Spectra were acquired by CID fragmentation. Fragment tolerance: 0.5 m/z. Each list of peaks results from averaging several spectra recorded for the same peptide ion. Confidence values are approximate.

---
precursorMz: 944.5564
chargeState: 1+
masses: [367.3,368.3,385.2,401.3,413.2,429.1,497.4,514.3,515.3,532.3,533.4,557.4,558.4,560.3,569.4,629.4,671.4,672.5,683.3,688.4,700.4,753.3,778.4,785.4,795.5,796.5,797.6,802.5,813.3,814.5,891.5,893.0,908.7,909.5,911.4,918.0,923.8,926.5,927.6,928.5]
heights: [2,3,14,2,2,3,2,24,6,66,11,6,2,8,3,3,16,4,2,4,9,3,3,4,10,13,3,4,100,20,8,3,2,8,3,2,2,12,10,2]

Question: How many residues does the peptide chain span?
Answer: Residues: 9.

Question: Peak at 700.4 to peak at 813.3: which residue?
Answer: The difference is 112.9, which corresponds to leucine or isoleucine (L/I), residue mass 113.1.

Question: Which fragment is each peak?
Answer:
560.3  y5
688.4  y6 +K
802.5  y7 +N
385.2  b4
532.3  b5 +F
700.4  b7 +PA
813.3  b8 +I
671.4  y6-NH3
514.3  b5-H2O
795.5  b8-H2O
926.5  precursor-H2O
515.3  b5-H2O isotope
533.4  b5 isotope
672.5  y6-NH3 isotope

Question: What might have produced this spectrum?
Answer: AANKFPAII
Probability correct: 0.99
Close rivals: none

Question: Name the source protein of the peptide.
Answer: Large ribosomal subunit protein bL25 (rplY, P68919), residues 22 to 30.

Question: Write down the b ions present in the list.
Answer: b4, b5, b7 and b8.

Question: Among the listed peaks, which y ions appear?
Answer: y5, y6 and y7.

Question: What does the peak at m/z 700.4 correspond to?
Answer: The m/z 700.4 peak is b7, meaning the first 7 residues (AANKFPA), charge 1+.